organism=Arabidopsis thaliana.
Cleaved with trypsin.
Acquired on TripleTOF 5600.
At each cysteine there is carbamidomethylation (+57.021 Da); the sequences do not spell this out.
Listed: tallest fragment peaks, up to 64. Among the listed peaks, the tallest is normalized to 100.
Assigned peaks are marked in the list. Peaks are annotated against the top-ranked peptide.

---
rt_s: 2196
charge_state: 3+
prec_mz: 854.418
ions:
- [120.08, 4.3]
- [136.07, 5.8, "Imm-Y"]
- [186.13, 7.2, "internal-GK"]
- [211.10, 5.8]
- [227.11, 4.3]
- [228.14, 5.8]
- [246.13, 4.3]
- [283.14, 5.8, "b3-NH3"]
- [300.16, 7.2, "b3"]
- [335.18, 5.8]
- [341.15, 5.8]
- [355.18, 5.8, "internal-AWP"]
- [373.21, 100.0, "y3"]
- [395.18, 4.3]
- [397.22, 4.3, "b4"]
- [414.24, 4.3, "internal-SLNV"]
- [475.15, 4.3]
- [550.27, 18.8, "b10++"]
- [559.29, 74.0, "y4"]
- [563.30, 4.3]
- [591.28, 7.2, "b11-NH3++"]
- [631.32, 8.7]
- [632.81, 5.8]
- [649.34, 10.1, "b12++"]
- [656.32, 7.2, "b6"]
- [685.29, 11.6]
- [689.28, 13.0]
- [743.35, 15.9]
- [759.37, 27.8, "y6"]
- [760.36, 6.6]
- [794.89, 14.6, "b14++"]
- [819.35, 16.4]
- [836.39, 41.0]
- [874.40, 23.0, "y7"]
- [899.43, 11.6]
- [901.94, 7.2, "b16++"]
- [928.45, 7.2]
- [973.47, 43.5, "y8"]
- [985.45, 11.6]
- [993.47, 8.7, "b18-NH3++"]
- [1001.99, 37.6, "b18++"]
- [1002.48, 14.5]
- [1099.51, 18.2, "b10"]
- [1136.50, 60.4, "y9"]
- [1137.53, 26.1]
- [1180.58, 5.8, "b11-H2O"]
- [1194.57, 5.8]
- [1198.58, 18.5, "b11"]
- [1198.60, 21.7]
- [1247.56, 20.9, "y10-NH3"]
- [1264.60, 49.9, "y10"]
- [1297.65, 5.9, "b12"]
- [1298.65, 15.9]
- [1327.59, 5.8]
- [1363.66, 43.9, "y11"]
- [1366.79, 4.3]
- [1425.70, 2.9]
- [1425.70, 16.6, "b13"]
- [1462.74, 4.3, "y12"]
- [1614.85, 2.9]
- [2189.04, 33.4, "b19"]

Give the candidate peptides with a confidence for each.
NGKPVCESLNVVQYVDEAWPEK
Chance of being right: 0.98
Runners-up: n/a

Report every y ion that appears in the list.
y3, y4, y6, y7, y8, y9, y10, y11 and y12.

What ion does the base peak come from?
Ion y3 is the peak at m/z 373.21: the last 3 residues (PEK), charge 1+.

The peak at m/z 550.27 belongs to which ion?
The ion b10++ gives the peak at m/z 550.27; it corresponds to the first 10 residues (NGKPVCESLN), charge 2+.